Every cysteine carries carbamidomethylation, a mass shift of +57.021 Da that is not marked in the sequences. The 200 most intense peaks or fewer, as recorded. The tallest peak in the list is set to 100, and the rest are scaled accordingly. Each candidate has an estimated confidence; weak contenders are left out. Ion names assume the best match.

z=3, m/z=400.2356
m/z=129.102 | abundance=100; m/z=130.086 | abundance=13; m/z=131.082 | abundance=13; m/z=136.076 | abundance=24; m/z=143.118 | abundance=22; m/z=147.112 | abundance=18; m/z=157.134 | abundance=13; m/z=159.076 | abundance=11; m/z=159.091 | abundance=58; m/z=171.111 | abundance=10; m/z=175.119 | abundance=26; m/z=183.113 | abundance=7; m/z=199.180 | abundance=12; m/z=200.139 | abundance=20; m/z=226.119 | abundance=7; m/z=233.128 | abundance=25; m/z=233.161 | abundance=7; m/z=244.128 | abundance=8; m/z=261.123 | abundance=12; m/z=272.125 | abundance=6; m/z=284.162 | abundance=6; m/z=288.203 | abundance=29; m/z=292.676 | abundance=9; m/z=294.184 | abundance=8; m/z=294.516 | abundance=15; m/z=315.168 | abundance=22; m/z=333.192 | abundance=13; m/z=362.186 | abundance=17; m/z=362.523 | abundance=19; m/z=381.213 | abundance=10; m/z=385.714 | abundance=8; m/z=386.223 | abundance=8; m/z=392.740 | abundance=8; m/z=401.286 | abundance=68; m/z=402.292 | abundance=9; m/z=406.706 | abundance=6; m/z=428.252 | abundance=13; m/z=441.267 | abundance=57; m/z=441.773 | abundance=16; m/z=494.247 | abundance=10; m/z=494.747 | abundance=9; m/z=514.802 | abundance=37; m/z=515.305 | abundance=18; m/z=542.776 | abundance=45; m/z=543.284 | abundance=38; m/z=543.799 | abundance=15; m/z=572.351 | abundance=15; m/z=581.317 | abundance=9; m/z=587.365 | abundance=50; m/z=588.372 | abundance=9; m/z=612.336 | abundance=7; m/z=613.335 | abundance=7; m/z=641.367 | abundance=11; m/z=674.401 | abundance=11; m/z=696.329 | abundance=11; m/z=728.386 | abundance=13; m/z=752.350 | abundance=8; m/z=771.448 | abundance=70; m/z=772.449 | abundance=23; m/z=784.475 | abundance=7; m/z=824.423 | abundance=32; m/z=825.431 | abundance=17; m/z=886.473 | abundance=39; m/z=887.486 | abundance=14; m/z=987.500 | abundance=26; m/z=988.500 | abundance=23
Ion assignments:
771.45,y(6)
159.09,imm. W
587.37,y(4)
886.47,y(7)
288.20,y(2)
175.12,y(1)
772.45,y(6) iso1
315.17,internal AKD
157.13,a(2)
428.25,b(4)
674.40,y(5)
588.37,y(4) iso1
386.22,y(6)²⁺
294.18,y(4)²⁺
612.34,b(6)
Candidates, best first:
* IAKDPSWLIR (0.99)
Modified residues: none; Elemental formula: C56H91N15O14; Share of listed intensity explained: 29%; Residues whose order the peaks leave open: I1-K3, W7-L8

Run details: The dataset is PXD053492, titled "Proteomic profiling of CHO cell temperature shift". Taxonomy: Cricetulus griseus. The sample: strain: CHO-K1 (monoclonal antibody producing); material: cells; medium: SFM-II; treatment: temperature shift to 31 °C. Enzyme: trypsin. Spectra from Orbitrap Eclipse, fragmentation method HCD.